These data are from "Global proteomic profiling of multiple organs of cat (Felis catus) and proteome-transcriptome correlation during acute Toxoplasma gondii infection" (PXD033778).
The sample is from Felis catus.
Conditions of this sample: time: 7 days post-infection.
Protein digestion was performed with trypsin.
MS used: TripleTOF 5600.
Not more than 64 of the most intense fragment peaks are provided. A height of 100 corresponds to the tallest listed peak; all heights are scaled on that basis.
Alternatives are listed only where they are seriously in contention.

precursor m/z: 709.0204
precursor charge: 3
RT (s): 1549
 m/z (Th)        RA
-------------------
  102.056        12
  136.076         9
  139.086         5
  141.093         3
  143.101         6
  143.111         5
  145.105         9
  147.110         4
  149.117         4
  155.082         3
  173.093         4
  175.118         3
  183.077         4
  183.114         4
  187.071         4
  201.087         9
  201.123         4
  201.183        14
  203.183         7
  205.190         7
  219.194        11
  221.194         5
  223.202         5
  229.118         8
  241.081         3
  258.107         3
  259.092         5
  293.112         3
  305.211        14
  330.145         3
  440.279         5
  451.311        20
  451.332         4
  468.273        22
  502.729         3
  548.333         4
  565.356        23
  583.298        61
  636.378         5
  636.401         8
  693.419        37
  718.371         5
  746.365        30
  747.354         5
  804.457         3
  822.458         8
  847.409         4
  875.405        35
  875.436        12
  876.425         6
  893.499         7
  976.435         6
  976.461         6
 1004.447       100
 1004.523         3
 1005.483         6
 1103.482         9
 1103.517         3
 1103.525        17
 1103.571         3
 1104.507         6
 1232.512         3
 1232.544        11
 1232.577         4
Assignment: (+304.21)-YDYEEVEAEGANK(+304.21), 0.99
PTMs: an iTRAQ 8-plex tag on the N-terminus and an iTRAQ 8-plex tag on K13 | Monoisotopic mass: 2124.0473 Da | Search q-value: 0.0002 | Residues whose order the peaks leave open: none
Assigned peaks: 451.311 is y1, 565.356 is y2, 636.401 is y3, 693.419 is y4, 822.458 is y5, 893.499 is y6, 468.273 is b1, 583.298 is b2, 746.365 is b3, 875.405 is b4, 1004.447 is b5, 1103.517 is b6, 1232.577 is b7, 548.333 is y2-NH3, 804.457 is y5-H2O, 1004.523 is y7-H2O, 440.279 is a1, 718.371 is a3, 847.409 is a4, 173.093 is int EA-CO, 183.077 is int EA-H2O, 187.071 is int EG, 201.087 is int EA, 201.123 is int EV-CO, 229.118 is int EV, 241.081 is int EE-H2O, 258.107 is int AEG, 259.092 is int EE, 293.112 is int YE, 102.056 is immonium E, 136.076 is immonium Y, 305.211 is tag ion